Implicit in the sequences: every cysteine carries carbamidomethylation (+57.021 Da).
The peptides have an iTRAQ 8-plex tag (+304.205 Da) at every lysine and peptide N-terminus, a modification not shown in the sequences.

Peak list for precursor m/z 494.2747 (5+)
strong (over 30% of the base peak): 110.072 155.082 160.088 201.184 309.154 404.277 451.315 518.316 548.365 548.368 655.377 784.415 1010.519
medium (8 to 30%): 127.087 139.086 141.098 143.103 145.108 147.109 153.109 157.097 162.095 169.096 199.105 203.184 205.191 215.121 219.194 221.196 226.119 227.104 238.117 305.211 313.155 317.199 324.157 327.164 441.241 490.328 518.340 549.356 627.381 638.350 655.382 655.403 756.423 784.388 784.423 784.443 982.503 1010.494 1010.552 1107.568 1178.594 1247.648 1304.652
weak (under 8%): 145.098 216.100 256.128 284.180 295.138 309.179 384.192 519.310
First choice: VNHEPEPASGASPGATIPK - 0.99
PTMs: only the fixed ones | Chemical formula: C94[13C]14H175N29[15N]2O34 | Monoisotopic mass: 2466.3328 Da | Mass error: +1.7 ppm | Intensity explained: 39% | Bonds covered: 10 of 18 | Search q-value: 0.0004 | Organism: Mus musculus | Residues whose order the peaks leave open: S9-I17
Assignments: imm. H = 110.072 | internal PGA = 226.119 | internal PAS-H2O = 238.117 | internal PAS = 256.128 | cleaved tag = 305.211 | internal PGAT = 327.164 | b1 = 404.277 | b5(2+) = 441.241 | y1 = 451.315 | a2 = 490.328 | b2 = 518.316 | y2 = 548.368 | a3 = 627.381 | b3-NH3 = 638.350 | b3 = 655.382 | a4 = 756.423 | b4 = 784.423 | b6 = 1010.519 | b7 = 1107.568 | b8 = 1178.594 | b9-H2O = 1247.648 | b10-H2O = 1304.652

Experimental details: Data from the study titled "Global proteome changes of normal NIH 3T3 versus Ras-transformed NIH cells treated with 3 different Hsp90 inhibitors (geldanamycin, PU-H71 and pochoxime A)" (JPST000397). The sample was obtained from Mus musculus. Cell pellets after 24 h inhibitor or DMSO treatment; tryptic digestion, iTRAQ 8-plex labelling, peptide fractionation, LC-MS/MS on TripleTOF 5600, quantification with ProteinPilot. Recorded for this sample: material: cultured fibroblast cells; time: 24 h treatment; medium: DMEM with 10% fetal bovine serum; mixed in run: normal NIH-3T3 and Ras-transformed NIH-3T3 cells treated with vehicle (DMSO), geldanamycin, PU-H71 or pochoxime A. Digest: trypsin. The instrument in this experiment was TripleTOF 5600.